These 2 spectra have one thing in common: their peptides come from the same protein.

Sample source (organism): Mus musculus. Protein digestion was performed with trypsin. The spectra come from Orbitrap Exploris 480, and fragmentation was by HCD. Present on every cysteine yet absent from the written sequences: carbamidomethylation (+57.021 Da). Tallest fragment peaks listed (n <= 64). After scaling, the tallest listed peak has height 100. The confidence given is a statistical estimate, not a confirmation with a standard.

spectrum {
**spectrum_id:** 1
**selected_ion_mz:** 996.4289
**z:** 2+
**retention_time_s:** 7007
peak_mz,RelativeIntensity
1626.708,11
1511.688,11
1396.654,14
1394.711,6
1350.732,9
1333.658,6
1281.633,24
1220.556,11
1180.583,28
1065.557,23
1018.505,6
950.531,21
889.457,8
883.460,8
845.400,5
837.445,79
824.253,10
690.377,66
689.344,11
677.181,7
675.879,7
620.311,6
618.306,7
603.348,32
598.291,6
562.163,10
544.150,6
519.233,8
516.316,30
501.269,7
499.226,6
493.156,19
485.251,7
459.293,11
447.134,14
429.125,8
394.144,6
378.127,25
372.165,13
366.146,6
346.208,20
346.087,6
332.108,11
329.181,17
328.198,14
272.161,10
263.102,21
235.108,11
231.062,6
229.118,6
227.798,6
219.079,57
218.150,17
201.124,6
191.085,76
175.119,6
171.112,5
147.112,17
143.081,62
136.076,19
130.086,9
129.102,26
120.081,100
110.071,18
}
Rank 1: SMFDDDTDDIFSSGLQAK
Confidence: 0.99
Could also be: none
Interpreted peaks: 120.081 = imm. F, 837.445 = y8+, 191.085 = a2+, 690.377 = y7+, 219.079 = b2+, 603.348 = y6+, 516.316 = y5+, 1180.583 = y11+, 129.102 = y1-H2O+, 378.127 = internal FDD, 1281.633 = y12+, 1065.557 = y10+, 263.102 = internal FD, 950.531 = y9+, 346.208 = y3+, 493.156 = internal FDDD, 147.112 = y1+, 329.181 = y3-NH3+, 218.150 = y2+, 1396.654 = y13+, 328.198 = y3-H2O+, 447.134 = internal DDDT, 1626.708 = y15+, 459.293 = y4+, 235.108 = internal FS, 332.108 = internal DDT, 1511.688 = y14+, 130.086 = y1-NH3+, 346.087 = internal DDD, 366.146 = b3+, 229.118 = internal DI, 394.144 = internal MFD, 201.124 = y2-NH3+, 231.062 = internal DD, 171.112 = internal GL

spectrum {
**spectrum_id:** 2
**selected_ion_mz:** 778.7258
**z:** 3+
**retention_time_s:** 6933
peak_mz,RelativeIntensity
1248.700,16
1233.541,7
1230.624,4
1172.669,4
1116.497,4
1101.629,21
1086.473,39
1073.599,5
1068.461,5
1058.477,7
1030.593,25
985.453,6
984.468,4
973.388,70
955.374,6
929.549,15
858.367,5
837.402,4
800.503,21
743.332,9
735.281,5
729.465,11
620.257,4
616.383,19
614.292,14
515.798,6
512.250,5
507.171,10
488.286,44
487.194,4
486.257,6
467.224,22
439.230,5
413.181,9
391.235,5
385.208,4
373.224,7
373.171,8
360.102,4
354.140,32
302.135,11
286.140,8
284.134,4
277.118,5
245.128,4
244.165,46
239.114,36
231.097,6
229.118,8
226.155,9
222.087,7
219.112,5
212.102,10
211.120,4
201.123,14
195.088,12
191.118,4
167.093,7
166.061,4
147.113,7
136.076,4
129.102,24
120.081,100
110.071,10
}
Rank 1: THDIFEDDIFATEAIKPFPK
Confidence: 0.99
Could also be: none
Interpreted peaks: 120.081 = imm. F, 973.388 = b8+, 244.165 = y2+, 488.286 = y4+, 1086.473 = b9+, 239.114 = b2+, 354.140 = b3+, 1030.593 = y9+, 129.102 = y1-H2O+, 467.224 = b4+, 1101.629 = y10+, 800.503 = y7+, 616.383 = y5+, 1248.700 = y11+, 929.549 = y8+, 614.292 = b5+, 201.123 = internal DI-CO, 302.135 = internal ATE, 729.465 = y6+, 507.171 = internal FEDD, 110.071 = imm. H, 743.332 = b6+, 226.155 = y2-H2O+, 229.118 = internal DI, 373.171 = internal ATEA, 147.113 = y1+, 373.224 = y3-H2O+, 1233.541 = b10+, 1058.477 = a9+, 515.798 = y9++, 231.097 = internal TE, 955.374 = b8-H2O+, 277.118 = internal FE, 858.367 = b7+, 1068.461 = b9-H2O+, 391.235 = y3+, 219.112 = internal FA, 439.230 = a4+, 487.194 = b8++, 360.102 = internal EDD, 191.118 = internal FA-CO, 245.128 = internal PF, 211.120 = a2+

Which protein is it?
WASH complex subunit 2 (Washc2, Q6PGL7).

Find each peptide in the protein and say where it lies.
THDIFEDDIFATEAIKPFPK (1224-1243), SMFDDDTDDIFSSGLQAK (1282-1299).

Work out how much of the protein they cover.
A total of 38 of 1334 residues (3%).